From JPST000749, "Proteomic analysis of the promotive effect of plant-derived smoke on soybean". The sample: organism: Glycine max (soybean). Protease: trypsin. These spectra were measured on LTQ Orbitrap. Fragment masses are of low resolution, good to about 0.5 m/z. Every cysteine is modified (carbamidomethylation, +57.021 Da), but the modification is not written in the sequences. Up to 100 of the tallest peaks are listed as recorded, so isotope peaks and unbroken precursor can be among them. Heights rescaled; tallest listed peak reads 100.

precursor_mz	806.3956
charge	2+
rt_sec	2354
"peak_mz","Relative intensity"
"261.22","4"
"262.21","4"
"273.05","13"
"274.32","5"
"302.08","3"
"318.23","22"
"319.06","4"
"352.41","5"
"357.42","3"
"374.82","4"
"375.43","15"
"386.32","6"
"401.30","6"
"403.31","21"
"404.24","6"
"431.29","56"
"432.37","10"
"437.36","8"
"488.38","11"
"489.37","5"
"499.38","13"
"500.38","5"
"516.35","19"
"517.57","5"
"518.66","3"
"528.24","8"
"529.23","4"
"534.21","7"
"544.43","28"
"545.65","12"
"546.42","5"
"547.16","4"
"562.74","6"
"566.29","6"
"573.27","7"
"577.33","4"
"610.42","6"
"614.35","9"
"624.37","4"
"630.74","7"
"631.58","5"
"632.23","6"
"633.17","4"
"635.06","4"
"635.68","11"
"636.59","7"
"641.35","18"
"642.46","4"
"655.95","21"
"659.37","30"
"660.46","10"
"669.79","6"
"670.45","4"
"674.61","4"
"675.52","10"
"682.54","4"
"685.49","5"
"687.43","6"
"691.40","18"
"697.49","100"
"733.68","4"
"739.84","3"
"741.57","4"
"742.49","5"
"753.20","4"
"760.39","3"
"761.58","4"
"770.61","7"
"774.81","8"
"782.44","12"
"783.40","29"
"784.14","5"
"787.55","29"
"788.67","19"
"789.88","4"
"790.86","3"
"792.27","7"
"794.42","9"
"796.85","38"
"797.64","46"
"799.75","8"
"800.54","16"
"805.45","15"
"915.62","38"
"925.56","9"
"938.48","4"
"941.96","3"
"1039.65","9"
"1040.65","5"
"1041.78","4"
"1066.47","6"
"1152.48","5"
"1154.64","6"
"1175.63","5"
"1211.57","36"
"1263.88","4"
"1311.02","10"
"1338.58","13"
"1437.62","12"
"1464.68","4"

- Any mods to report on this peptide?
  None to report.

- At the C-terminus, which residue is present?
  Arginine, i.e. R.

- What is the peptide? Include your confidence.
  VMAVGDNIDPYYVR (99%)

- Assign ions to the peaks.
  302.08 → b3
401.30 → b4
437.36 → y3
573.27 → b6
655.95 → y11^2+
670.45 → b7-NH3
687.43 → b7
691.40 → y12^2+
697.49 → y5
782.44 → b8-H2O
783.40 → b8-NH3
794.42 → y6-H2O
797.64 → parent-H2O^2+
800.54 → b8
915.62 → b9
925.56 → y7
1039.65 → y8
1040.65 → y8 isotope
1154.64 → y9
1175.63 → b11
1211.57 → y10
1338.58 → b12
1437.62 → b13

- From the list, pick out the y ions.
  y3, y5, y7, y8, y9, y10, y11 and y12.

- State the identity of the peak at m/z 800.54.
  m/z 800.54 is labelled b8, which refers to the first 8 residues (VMAVGDNI), charge 1+.